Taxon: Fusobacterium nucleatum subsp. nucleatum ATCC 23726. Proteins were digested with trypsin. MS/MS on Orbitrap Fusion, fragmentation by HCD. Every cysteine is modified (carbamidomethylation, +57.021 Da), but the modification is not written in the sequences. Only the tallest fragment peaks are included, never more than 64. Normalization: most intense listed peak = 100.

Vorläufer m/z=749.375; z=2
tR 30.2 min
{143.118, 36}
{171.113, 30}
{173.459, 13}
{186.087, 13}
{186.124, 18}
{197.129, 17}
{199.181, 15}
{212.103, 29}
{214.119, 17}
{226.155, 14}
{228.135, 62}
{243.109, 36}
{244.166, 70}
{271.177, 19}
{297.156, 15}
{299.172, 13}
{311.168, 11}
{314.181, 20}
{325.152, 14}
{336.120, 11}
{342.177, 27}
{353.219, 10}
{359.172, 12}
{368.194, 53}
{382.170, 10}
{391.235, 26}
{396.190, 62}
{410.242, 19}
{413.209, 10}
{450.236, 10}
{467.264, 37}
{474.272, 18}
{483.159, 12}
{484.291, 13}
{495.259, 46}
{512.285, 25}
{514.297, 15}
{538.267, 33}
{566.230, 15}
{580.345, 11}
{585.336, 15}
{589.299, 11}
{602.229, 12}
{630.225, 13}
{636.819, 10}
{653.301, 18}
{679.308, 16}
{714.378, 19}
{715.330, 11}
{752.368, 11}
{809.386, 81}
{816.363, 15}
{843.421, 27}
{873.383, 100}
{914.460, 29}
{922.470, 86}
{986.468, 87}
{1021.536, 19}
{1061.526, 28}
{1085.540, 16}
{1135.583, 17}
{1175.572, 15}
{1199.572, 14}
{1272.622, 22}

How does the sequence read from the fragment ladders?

The neutral mass of the precursor (m/z 749.375, 2+) is 1496.735 Da.

y ladder as read from the C-terminus, with water plus a proton (19.018) as the base:
y2 244.166: +225.148 = a mass that would fit K + P
y3 391.235: +147.069 = F
y4 538.267: +147.032 = M(+15.99)
y5 653.301: +115.034 = D
y6 816.363: +163.062 = Y
y7 873.383: +57.020 = G
y8 986.468: +113.085 = L/I
y9 1085.540: +99.072 = V
y10 1199.572: +114.032 = N
Delta mass, final y ion to intact peptide (MH+): 298.17 = an open gap

b series from the N-terminal end, starting value H+ (1.007):
b2 171.113: +170.106 = a mass that would fit A + V, or G + L/I
b3 228.135: +57.022 = G
b4 299.172: +71.037 = A
b6 512.285: +213.113 = a mass that would fit G + R, or N + V

Partial sequence: (170.106 Da)GANVLGYDM(ox)F(225.148 Da). I and L are not distinguished.

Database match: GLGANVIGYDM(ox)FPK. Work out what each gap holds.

170.106 Da is GL, whose residues add up to 170.106.
225.148 Da is PK, whose residues add up to 225.148.
The whole peptide comes to 1496.733 Da, against 1496.735 measured.

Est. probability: 99%
What each peak is:
mz,ion
143.118,a2
171.113,b2
186.087,int. AN
186.124,int. NV-CO
214.119,int. NV
226.155,y2-H2O
228.135,b3
243.109,int. GAN
244.166,y2
271.177,a4
299.172,b4
336.120,int. GYD
342.177,int. GANV
391.235,y3
396.190,b5-NH3
474.272,y4-CH4SO
484.291,a6
495.259,b6-NH3
512.285,b6
538.267,y4
589.299,y5-CH4SO
653.301,y5
752.368,y6-CH4SO
809.386,y7-CH4SO
816.363,y6
873.383,y7
922.470,y8-CH4SO
986.468,y8
1021.536,y9-CH4SO
1085.540,y9
1135.583,y10-CH4SO
1199.572,y10